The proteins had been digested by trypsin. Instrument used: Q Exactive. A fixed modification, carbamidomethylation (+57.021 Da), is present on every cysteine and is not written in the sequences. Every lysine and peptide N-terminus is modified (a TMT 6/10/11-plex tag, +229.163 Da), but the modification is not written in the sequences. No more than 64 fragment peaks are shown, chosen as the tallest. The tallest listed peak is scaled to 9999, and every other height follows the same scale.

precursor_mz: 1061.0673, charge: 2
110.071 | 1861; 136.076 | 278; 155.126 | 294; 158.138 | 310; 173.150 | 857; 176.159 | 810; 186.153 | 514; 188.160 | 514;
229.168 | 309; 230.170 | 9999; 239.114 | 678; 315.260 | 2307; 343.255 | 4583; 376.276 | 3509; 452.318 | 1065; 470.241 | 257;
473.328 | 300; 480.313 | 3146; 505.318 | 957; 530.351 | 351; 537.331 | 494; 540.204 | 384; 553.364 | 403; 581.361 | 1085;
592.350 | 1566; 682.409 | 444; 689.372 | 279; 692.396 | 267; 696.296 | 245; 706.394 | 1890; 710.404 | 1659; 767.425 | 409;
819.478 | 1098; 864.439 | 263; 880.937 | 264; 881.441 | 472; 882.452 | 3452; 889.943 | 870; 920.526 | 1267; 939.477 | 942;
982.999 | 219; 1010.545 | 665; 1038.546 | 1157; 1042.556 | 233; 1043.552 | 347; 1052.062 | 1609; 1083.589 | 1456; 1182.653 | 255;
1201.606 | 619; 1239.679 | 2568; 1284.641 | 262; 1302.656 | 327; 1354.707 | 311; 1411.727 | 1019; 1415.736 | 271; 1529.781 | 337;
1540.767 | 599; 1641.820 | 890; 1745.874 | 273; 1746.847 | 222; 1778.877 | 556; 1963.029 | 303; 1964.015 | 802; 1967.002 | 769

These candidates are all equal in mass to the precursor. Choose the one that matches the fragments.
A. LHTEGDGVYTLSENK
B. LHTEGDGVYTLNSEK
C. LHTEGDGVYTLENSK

Answer: B, LHTEGDGVYTLNSEK. In terms of matched b and y ions, the counts are 26 for A, 28 for B and 26 for C.

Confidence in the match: confident, 99%
Labelled peaks:
| m/z | ion |
|---|---|
| 376.28 | y1 +K |
| 505.32 | y2 +E |
| 592.35 | y3 +S |
| 706.39 | y4 +N |
| 819.48 | y5 +L |
| 920.53 | y6 +T |
| 1083.59 | y7 +Y |
| 1182.65 | y8 +V |
| 1239.68 | y9 +G |
| 1354.71 | y10 +D |
| 1411.73 | y11 +G |
| 1540.77 | y12 +E |
| 1641.82 | y13 +T |
| 1778.88 | y14 +H |
| 889.94 | y14++ |
| 343.26 | b1 +L |
| 480.31 | b2 +H |
| 581.36 | b3 +T |
| 710.40 | b4 +E |
| 767.43 | b5 +G |
| 882.45 | b6 +D |
| 939.48 | b7 +G |
| 470.24 | b7++ |
| 1038.55 | b8 +V |
| 1201.61 | b9 +Y |
| 1302.66 | b10 +T |
| 1415.74 | b11 +L |
| 1529.78 | b12 +N |
| 689.37 | y4-NH3 |
| 880.94 | y14-H2O++ |
| 692.40 | b4-H2O |
| 864.44 | b6-H2O |
| 1284.64 | b10-H2O |
| 315.26 | a1 |
| 452.32 | a2 |
| 553.36 | a3 |
| 682.41 | a4 |
| 1010.55 | a8 |
| 1052.06 | precursor-H2O++ |
| 239.11 | internal-HT |
| 110.07 | imm. H |
| 136.08 | imm. Y |
| 230.17 | whole tag |
| 881.44 | y14-H2O++ iso1 |